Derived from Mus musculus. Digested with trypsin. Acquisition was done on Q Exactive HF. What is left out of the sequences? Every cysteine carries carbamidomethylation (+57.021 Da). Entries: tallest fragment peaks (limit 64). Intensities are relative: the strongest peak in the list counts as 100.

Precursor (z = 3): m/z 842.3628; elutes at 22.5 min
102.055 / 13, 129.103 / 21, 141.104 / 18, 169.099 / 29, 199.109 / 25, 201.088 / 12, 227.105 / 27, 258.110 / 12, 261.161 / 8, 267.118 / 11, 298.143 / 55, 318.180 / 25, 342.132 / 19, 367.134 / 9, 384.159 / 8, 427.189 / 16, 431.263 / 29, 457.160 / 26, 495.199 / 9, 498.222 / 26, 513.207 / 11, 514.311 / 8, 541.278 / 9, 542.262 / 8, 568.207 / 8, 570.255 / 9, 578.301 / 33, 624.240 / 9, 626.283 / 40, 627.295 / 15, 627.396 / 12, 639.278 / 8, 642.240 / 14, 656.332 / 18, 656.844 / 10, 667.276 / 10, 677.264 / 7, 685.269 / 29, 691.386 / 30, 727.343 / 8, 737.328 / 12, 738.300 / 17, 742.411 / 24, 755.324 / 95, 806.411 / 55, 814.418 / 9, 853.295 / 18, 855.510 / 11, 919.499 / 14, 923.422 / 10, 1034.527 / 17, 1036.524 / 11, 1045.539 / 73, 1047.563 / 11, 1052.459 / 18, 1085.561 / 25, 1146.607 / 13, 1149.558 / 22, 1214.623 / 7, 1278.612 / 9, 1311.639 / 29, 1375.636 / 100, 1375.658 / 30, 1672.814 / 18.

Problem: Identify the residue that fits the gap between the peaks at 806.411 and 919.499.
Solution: The residue mass of leucine or isoleucine (L/I) is 113.084, which matches the gap of 113.088.

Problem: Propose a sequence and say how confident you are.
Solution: IES(+79.97)DAQEPAEPEDDLDIM(+15.99)LGNK
Certainty: 0.99
Runners-up: none

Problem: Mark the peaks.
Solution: 261.161 = y2, 318.180 = y3, 431.263 = y4, 578.301 = y5, 691.386 = y6, 806.411 = y7, 919.499 = y8, 1034.527 = y9, 1149.558 = y10, 1278.612 = y11, 1375.636 = y12, 853.295 = b7, 129.103 = y1-18, 742.411 = y7-64, 1085.561 = y10-64, 427.189 = b4-98, 498.222 = b5-98, 626.283 = b6-98, 755.324 = b7-98, 923.422 = b9-98, 1052.459 = b10-98, 141.104 = internal PA-28, 169.099 = internal PA, 199.109 = internal EP-28, 201.088 = internal AE, 227.105 = internal EP, 258.110 = internal QE, 298.143 = internal EPA, 342.132 = internal PED, 457.160 = internal PEDD, 685.269 = internal PEDDLD, 102.055 = imm. E

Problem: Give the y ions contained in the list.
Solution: y2, y3, y4, y5, y6, y7, y8, y9, y10, y11 and y12.

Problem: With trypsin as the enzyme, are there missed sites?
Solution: No missed sites.

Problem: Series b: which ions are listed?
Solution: b7.